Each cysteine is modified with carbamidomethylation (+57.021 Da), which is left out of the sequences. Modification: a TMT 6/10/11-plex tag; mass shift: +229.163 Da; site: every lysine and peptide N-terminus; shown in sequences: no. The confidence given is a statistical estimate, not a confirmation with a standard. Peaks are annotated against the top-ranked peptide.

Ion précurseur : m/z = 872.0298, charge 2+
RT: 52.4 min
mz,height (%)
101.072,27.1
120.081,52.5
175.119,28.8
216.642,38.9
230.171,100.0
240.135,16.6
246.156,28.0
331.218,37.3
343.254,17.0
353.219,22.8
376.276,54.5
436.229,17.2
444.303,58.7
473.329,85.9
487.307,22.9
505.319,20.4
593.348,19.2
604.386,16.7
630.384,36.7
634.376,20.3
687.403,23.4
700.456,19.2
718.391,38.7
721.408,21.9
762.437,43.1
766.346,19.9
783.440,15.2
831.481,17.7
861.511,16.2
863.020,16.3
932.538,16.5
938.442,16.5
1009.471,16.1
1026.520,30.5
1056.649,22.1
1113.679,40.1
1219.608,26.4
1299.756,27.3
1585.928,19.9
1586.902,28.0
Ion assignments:
m/z 230.171: cleaved tag
m/z 331.218: b1
m/z 376.276: y1
m/z 444.303: b2
m/z 487.307: y2-H2O
m/z 505.319: y2
m/z 604.386: y3
m/z 630.384: b3
m/z 687.403: b4
m/z 863.020: p-H2O++
m/z 1056.649: y7
m/z 1113.679: y8
m/z 1299.756: y9
Peptide: TIWGPLELVEK
Certainty: near certain
Mods: only the fixed ones
Formula: C77[13C]8H137N15[15N]2O21
Mass error: +3.8 ppm
Share of listed intensity explained: 40%
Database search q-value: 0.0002
Taxon: Rattus norvegicus
Residues the ladder does not order: P5-L8
Apparently also in the isolation window: GSLFQVASLQDCFLQQSEPLAATGTGDFNR/4 at m/z 872.44, with y1 175.119, y3 436.229, b4 634.376, b5 762.437, y7 766.346, b7 932.538, y10 1009.471, y12 1219.608

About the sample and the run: The biological material was derived from Rattus norvegicus. The sample: material: adenohypophysis; multiplexed conditions: negative control and GnRH (gonadorelin) treated. The peptides come from proteins digested with trypsin. Acquisition: HCD on Q Exactive HF.